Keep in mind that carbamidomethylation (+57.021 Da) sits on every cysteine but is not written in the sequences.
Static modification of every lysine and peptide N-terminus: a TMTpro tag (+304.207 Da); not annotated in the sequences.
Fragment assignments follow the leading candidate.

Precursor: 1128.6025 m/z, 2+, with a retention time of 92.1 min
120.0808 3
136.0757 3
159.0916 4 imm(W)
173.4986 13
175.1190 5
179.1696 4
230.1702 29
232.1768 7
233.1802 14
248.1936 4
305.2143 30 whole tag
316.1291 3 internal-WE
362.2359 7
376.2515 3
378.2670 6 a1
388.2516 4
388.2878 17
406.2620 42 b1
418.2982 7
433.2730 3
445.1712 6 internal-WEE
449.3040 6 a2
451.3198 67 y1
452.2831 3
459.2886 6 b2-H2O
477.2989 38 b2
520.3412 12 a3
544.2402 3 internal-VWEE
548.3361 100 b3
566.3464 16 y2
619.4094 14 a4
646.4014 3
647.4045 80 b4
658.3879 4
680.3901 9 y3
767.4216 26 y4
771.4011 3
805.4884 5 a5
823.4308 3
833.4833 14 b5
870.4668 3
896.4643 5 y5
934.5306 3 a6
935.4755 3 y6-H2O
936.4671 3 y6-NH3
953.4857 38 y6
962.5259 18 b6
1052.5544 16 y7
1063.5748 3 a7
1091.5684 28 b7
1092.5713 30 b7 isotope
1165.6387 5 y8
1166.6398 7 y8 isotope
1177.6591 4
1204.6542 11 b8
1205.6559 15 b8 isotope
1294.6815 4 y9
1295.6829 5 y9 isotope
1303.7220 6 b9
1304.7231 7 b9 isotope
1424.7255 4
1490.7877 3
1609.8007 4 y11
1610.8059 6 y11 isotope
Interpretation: TAAVWEEIVGESNDK (prob. 0.99)
Mods: only the fixed ones | Molecular formula: C87[13C]14H160N20[15N]4O33 | Calculated monoisotopic mass: 2255.1931 Da | Mass error: -1.2 ppm | Backbone bonds with an ion: 14 of 14 | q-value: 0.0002 | Precursor neutral mass: 2255.190 Da | Order taken from the database: none

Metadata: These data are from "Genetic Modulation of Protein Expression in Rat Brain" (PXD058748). Sample from Rattus norvegicus. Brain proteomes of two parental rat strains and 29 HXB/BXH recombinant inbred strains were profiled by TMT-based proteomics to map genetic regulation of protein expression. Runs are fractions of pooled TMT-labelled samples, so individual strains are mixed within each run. Sample details: material: whole brain. The protein sample was treated with trypsin for digestion. Note that the data were acquired on Orbitrap Fusion with HCD fragmentation.